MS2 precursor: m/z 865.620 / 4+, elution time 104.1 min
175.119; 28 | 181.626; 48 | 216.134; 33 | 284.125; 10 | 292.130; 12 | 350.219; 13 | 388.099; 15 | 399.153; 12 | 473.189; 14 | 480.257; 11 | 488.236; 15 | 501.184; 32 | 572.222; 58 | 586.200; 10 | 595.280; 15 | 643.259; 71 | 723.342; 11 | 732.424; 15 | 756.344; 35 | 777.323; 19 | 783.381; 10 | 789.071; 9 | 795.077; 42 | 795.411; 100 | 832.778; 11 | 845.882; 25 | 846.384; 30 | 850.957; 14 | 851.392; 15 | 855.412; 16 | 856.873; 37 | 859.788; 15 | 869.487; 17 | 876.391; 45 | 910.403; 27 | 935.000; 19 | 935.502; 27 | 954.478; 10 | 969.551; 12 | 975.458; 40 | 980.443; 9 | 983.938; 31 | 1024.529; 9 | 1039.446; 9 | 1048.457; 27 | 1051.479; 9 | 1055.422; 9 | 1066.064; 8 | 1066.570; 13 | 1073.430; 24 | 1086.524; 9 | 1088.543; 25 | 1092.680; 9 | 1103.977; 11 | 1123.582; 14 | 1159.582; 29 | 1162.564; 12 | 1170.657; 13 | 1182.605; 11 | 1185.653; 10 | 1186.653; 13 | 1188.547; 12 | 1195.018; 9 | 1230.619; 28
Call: LSGTEPDDEEYQEFEEMLEHAEGAQDFASR
Conf.: 0.90
Mods: none
Chemical formula: C146H211N37O59S
Monoisotopic mass: 3458.4369 Da
Intensity explained: 24%
Backbone bonds with an ion: 14 of 29
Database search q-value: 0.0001
Neutral mass: 3458.451 Da
Order not fixed by the main ion series: L1-E5, P6-E10, Y11-Q12, E16-E19, G23-A24, F27-S29
Fragment annotation:
175.119: y1+
480.257: y4+
488.236: b5+
586.200: internal PDDEE
595.280: y5+
723.342: y6+
845.882: y15++
846.384: y15++ isotope
851.392: y8+
910.403: y16++
980.443: y9+
983.938: y17++
1039.446: y18-H2O++
1048.457: y18++
1051.479: y10+
1055.422: b10-H2O+
1073.430: b10+
1103.977: y19-NH3++
1188.547: y11+

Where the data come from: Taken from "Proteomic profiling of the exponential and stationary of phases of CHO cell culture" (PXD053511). In terms of species, the sample is from Cricetulus griseus. The sample: strain: CHO-K1GS (non-antibody producing); material: cell pellet; medium: CD FortiCHO with 4 mM L-glutamine; treatment: cycloheximide before harvest; dose: 100 µg/ml for 5 min; time: 96 h (exponential phase). Proteolysis was carried out with trypsin. The mass spectrometer used was Orbitrap Eclipse, with HCD as the fragmentation method.